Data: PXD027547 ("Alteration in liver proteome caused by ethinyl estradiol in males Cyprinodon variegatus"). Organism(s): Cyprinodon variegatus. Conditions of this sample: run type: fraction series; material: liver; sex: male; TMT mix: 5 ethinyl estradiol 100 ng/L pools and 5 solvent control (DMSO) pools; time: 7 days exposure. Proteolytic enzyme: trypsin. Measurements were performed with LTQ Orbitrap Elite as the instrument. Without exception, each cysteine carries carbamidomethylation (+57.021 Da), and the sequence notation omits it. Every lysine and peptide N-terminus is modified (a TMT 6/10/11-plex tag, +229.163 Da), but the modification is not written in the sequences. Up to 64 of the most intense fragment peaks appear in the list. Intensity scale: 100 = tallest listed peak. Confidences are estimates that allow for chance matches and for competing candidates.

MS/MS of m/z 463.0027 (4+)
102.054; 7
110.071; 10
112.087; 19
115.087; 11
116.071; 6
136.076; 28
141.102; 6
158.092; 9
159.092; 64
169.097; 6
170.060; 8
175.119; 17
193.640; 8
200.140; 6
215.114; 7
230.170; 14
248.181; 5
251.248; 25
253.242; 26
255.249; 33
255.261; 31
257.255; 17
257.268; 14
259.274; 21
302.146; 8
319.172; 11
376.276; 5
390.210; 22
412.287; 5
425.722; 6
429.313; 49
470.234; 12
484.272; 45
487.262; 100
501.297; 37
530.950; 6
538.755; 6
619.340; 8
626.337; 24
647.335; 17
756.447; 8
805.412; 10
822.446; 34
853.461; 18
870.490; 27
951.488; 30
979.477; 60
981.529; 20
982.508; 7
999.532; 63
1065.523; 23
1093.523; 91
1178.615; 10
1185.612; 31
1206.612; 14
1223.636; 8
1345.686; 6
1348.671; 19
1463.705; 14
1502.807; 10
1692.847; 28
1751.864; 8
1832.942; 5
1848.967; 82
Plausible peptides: {"RDYWENIRPASGR": "90%"}
PTMs: only the fixed ones
Error: +12.1 ppm
Share of listed intensity explained: 70%
Bond coverage: 11 of 12
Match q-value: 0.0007
Observed mass: 1847.982 Da
Residues the ladder does not order: S11-G12
Fragment assignments:
102.054  imm. E
112.087  imm. R-NH3
136.076  imm. Y
141.102  internal PA-CO
158.092  y1-NH3+
159.092  imm. W
169.097  internal PA
175.119  y1+
193.640  b1++
215.114  y2-NH3+
230.170  whole tag
302.146  y3-NH3+
319.172  y3+
390.210  y4+
425.722  b4++
470.234  y5-NH3+
484.272  b2-NH3+
487.262  y5+
501.297  b2+
538.755  b6-NH3++
626.337  y6-NH3+
647.335  b3-NH3+
756.447  y7+
853.461  y8-NH3+
870.490  y8+
951.488  a5+
979.477  b5+
981.529  y9-H2O+
982.508  y9-NH3+
999.532  y9+
1093.523  b6+
1178.615  a7+
1185.612  y10+
1206.612  b7+
1345.686  b8-NH3+
1348.671  y11+
1463.705  y12+
1848.967  precursor+